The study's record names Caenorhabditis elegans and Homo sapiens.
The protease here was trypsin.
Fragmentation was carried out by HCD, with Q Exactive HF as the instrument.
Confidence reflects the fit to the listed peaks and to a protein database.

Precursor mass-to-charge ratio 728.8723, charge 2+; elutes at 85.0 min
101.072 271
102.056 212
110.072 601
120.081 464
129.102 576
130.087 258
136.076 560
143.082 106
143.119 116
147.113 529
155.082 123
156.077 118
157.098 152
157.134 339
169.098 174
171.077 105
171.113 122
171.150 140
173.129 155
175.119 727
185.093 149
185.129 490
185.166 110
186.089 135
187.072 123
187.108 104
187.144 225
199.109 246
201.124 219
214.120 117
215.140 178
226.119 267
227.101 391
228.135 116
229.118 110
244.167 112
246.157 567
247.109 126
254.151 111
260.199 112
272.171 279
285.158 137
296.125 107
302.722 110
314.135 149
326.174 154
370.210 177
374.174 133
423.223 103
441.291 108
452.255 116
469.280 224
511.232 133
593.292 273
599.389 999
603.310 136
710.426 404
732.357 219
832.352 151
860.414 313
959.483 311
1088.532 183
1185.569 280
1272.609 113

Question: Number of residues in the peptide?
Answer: Its length is 13 residues.

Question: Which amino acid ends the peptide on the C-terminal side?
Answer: That is arginine (R).

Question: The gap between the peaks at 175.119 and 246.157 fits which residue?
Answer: gap=71.038; residue=alanine (A); residue mass=71.037

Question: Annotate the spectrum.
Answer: 101.072 Imm-Q, 102.056 Imm-E, 157.134 a2, 175.119 y1, 185.129 b2, 244.167 a3, 246.157 y2, 254.151 b3-H2O, 296.125 int(SPE-H2O), 314.135 int(SPE), 326.174 int(PEV), 593.292 y10²⁺, 603.310 y5, 732.357 y6, 860.414 y7, 959.483 y8, 1088.532 y9, 1185.569 y10, 1272.609 y11

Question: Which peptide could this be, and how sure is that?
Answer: ALSPEVQEEIDAR (0.99)